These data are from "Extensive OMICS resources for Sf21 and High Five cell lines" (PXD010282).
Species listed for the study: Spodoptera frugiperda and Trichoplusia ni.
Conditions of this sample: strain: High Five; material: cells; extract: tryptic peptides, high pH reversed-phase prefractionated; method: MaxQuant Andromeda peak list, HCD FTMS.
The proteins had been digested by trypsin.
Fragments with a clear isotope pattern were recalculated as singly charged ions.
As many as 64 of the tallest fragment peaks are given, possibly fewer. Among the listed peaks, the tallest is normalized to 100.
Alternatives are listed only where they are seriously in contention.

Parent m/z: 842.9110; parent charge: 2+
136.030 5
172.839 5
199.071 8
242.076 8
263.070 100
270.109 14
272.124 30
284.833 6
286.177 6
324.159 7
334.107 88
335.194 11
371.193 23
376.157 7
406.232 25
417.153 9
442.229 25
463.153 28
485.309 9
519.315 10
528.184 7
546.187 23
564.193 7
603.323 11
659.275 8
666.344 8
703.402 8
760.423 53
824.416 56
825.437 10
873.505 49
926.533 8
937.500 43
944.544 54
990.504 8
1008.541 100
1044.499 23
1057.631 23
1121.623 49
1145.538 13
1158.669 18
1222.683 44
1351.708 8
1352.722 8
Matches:
  M[Oxidation]DAETLALGTM[Oxidation]IATSK [confident]
Chemical formula: C69H121N17O27S2; Theoretical neutral mass: 1683.8059 Da; Bonds covered: 11 of 15; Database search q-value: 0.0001; Precursor neutral mass: 1683.807 Da; Stretches of unproven order: M1-D2, G9-T10, T14-K16
Peak labels: b2-CH4SO = 199.071, b2 = 263.070, b3-CH4SO = 270.109, internal-TLA = 286.177, b3 = 334.107, y3 = 335.194, y4 = 406.232, b4 = 463.153, y5 = 519.315, b5-H2O = 546.187, b5 = 564.193, y12-NH3++ = 603.323, b6-H2O = 659.275, y6 = 666.344, y7-CH4SO = 703.402, y8-CH4SO = 760.423, y8 = 824.416, y9-CH4SO = 873.505, y9 = 937.500, y10-CH4SO = 944.544, y10 = 1008.541, y11-CH4SO = 1057.631, y11 = 1121.623, y12-CH4SO = 1158.669, y12 = 1222.683, y13 = 1351.708, y13 M+1 = 1352.722